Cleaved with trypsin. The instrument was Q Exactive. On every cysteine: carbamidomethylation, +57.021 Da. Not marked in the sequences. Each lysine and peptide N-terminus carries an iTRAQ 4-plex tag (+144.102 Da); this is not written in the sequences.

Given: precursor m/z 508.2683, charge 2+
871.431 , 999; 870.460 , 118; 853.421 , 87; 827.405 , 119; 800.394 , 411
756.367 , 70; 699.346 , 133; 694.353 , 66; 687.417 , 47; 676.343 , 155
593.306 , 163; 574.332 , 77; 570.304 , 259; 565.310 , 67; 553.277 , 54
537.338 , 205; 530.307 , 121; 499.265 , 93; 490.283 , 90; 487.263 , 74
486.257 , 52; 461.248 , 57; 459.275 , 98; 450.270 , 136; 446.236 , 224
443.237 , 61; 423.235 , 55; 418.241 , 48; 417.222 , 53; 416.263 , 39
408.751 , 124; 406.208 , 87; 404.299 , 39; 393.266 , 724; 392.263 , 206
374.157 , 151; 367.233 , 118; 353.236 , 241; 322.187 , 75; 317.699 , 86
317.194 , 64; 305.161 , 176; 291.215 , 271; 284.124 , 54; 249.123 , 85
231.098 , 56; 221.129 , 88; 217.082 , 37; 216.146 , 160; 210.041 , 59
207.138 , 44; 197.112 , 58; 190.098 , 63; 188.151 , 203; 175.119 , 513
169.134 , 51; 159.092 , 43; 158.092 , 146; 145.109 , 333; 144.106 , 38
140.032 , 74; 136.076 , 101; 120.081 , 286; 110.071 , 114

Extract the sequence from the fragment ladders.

The precursor appears at m/z 508.2683 with charge 2+; its neutral mass is 1014.522 Da.

y ladder (C-terminus first), start = water + proton (19.018):
y1 175.119: +156.101 = R
y2 322.187: +147.068 = F
y3 423.235: +101.048 = T
y4 570.304: +147.069 = F
y5 699.346: +129.042 = E
y6 800.394: +101.048 = T
How far from the last y ion to MH+? 215.14 = A with the terminal +144.10

From a start of one proton (1.007), the b ions read from the N-terminal end:
b1 216.146: +215.139 = A with the terminal +144.10
b2 317.194: +101.048 = T
b3 446.236: +129.042 = E
b4 593.306: +147.070 = F
b5 694.353: +101.047 = T
Subtract the last b ion from the whole peptide (MH+, less water): 303.17 = maybe F + R; order not shown

Assigned peptide ATEFTFR, theoretical mass 1014.526 Da.

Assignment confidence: 0.99
Annotation:
  120.08 immonium F
  145.11 cleaved tag
  158.09 y1-NH3
  175.12 y1
  188.15 a1
  216.15 b1
  305.16 y2-NH3
  317.19 b2
  322.19 y2
  406.21 y3-NH3
  418.24 a3
  423.24 y3
  446.24 b3
  499.27 parent-H2O^2
  553.28 y4-NH3
  565.31 a4
  570.30 y4
  593.31 b4
  676.34 b5-H2O
  694.35 b5
  699.35 y5
  800.39 y6